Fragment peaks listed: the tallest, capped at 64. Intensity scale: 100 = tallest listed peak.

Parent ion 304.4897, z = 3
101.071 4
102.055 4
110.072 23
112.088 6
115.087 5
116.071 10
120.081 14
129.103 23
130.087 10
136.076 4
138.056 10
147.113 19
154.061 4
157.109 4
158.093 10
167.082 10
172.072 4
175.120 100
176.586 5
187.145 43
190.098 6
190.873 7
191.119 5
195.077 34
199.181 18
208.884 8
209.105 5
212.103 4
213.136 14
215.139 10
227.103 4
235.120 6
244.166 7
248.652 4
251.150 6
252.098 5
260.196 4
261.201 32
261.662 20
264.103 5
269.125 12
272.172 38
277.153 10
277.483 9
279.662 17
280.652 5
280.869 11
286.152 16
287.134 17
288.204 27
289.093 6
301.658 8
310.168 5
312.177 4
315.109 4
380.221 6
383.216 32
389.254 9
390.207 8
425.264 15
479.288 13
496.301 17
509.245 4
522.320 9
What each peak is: 175.120: y1 +R | 288.204: y2 +I | 425.264: y3 +H | 213.136: y3²⁺ | 522.320: y4 +P | 261.662: y4²⁺ | 157.109: y1-H2O | 158.093: y1-NH3 | 310.168: y5-NH3²⁺ | 212.103: b2-CH4SO | 101.071: a1 | 110.072: imm. H | 112.088: imm. R-NH3
Interpretation: QM[Oxidation]NPHIR
Probability: 0.99
Modifications: oxidation on M2; Chemical formula: C37H62N14O11S; Backbone bonds with an ion: 4 of 6; From protein: Ubiquitin-like modifier-activating enzyme 1 (UBA1, P22314); Location: 538-544; Species: Homo sapiens; Precursor neutral mass: 910.447 Da; Stretches of unproven order: Q1-N3

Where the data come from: The specimen is from Homo sapiens. Experimental condition: strain: U-2 OS; material: cells. Protease for the digest: trypsin. The spectra come from Q Exactive HF, and fragmentation was by HCD.